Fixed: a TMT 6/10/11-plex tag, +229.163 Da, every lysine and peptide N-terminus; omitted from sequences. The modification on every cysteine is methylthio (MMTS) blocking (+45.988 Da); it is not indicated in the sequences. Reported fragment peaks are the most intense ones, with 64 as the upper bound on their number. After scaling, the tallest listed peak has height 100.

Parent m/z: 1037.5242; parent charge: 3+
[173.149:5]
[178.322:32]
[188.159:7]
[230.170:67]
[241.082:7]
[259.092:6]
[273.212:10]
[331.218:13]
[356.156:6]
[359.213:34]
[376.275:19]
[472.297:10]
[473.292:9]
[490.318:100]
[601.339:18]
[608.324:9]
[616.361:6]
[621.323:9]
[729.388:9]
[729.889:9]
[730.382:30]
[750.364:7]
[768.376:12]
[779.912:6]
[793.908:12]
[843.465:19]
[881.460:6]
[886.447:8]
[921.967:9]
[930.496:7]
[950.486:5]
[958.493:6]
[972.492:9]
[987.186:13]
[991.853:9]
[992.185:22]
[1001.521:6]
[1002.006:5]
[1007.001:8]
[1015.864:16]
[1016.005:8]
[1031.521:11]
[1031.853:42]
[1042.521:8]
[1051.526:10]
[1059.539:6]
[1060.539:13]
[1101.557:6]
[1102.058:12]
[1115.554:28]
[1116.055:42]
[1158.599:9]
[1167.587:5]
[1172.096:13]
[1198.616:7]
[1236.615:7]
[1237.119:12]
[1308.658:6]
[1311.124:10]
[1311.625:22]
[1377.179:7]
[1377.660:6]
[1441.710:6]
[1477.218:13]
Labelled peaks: 376.275 y1+ +K, 490.318 y2+ +N, 881.460 y5+ +VEM(+31.99), 1167.587 y8+ +SAQ, 359.213 b1+ +E, 472.297 b2+ +L, 601.339 b3+ +E, 730.382 b4+ +E, 843.465 b5+ +I, 930.496 b6+ +S, 1059.539 b7+ +E, 608.324 b8++ +R, 729.388 b10++ +LE, 793.908 b11++ +E, 886.447 b14++ +AGG, 921.967 b15++ +A, 972.492 b16++ +T, 1016.005 b17++ +S, 1051.526 b18++ +A, 1115.554 b19++ +Q, 1311.124 b22++ +VEM(+31.99), 473.292 y2-NH3+, 1311.625 y22-NH3++, 1198.616 b8-NH3+, 1007.001 b17-H2O++, 1042.521 b18-H2O++, 331.218 a1+, 1031.521 prec-H2O+++, 1031.853 prec-NH3+++, 241.082 EE-H2O internal, 259.092 EE internal, 230.170 tag ion, 729.889 b10++ isotope, 1116.055 b19++ isotope
Ranked matches:
1. ELEEISERLEEAGGATSAQVEM(+31.99)NK (probable, 90%)
Formula: C123[13C]8H218N32[15N]2O50S; Theoretical neutral mass: 3109.5491 Da; Bonds covered: 18 of 23; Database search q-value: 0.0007; Source protein: Myosin-8 (Myh8, P13542); Stretches of unproven order: L9-E10, A12-G14, V20-M22

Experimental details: Sample organism: Mus musculus. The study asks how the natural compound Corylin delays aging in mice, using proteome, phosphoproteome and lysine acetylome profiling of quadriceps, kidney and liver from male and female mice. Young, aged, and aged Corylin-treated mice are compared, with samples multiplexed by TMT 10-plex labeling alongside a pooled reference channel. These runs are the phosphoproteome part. Sample conditions: strain: C57BL/6J; material: quadriceps muscle; extract: TiO2 phosphopeptide enrichment (acetyl-lysine flow-through); sex: female; mixed groups: young, aged, aged + Corylin, pooled reference. Proteolysis: trypsin. The mass spectrometer used for acquisition was Orbitrap Fusion Lumos.